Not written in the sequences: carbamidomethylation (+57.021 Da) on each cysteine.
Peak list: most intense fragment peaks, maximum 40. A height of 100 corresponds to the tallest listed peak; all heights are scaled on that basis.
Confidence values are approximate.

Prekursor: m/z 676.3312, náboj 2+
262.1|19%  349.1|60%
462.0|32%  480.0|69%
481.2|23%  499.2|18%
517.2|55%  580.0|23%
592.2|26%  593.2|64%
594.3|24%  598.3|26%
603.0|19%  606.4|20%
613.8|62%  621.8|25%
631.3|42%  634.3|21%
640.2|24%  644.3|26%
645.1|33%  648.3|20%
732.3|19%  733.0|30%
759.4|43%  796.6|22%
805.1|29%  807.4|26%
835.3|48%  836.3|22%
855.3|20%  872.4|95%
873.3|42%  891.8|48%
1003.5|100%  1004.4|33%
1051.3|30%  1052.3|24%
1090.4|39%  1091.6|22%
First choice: TKSTVNQIMSGGE [high, 99%]
Mods: none | Molecular formula: C54H94N16O22S | Intensity explained: 60% | Bond coverage: 7 of 12 | Species: Schizosaccharomyces pombe
What each peak is:
y3: 262.1
y4: 349.1
y5: 480.0
y5 iso1: 481.2
b5-H2O: 499.2
b5: 517.2
y6: 593.2
y6 iso1: 594.3
b12^2: 603.0
b6: 631.3
b7: 759.4
y8: 835.3
y8 iso1: 836.3
b8-NH3: 855.3
b8: 872.4
b8 iso1: 873.3
b9: 1003.5
b9 iso1: 1004.4
b10: 1090.4
b10 iso1: 1091.6

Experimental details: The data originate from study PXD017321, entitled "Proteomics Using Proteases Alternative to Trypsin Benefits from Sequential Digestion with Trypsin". The sample was prepared from Schizosaccharomyces pombe OY26. Sample conditions: strain: oy26; material: whole cell lysate; extract: in-gel digest with GluC. Protein cleavage by Glu-C. The instrument in this experiment was LTQ Orbitrap Elite; ions were fragmented by CID. The fragment scans are low resolution (about ±0.5 m/z).